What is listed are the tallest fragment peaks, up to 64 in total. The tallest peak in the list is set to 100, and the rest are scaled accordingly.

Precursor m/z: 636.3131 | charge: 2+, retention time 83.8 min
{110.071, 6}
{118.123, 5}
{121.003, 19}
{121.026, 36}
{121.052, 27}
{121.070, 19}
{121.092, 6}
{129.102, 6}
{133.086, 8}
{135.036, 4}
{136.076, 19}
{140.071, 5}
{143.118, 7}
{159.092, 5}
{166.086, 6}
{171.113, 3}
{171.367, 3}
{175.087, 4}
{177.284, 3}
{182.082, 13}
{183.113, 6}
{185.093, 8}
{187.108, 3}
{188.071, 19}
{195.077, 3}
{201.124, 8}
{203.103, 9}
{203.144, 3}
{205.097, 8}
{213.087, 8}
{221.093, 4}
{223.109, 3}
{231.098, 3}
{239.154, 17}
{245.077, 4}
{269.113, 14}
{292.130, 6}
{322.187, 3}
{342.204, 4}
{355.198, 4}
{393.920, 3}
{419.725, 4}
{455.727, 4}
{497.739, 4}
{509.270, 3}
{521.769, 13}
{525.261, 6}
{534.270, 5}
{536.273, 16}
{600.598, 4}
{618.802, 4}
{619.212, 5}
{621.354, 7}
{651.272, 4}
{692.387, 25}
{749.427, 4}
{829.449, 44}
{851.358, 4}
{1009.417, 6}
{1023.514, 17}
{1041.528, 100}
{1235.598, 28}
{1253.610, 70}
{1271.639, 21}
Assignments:
m/z 110.071: imm(H)
m/z 159.092: imm(W)
m/z 203.103: a2
m/z 205.097: y1
m/z 213.087: b2-H2O
m/z 231.098: b2
m/z 322.187: int HAI
m/z 525.261: b9-H2O^2+
m/z 534.270: b9^2+
m/z 621.354: y4
m/z 651.272: b6
m/z 692.387: y5
m/z 829.449: y6
m/z 1023.514: y8-H2O
m/z 1041.528: y8
Rank 1: ETPDHAIFRW, 99%
Modified residues: none
Formula: C59H82N16O16
Calculated monoisotopic mass: 1270.6095 Da
Error: +1.7 ppm
Share of listed intensity explained: 34%
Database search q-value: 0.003
Species: Homo sapiens
Precursor neutral mass: 1270.612 Da

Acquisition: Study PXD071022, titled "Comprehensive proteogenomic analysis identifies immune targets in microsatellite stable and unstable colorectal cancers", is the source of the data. Source species: Homo sapiens. Sample details: material: primary tumor tissue (large intestine); clinical group: colorectal adenocarcinoma; extract: HLA class I peptides (W6/32 immunoprecipitation). No protease was added before measurement. Instrument of acquisition: Orbitrap Ascend.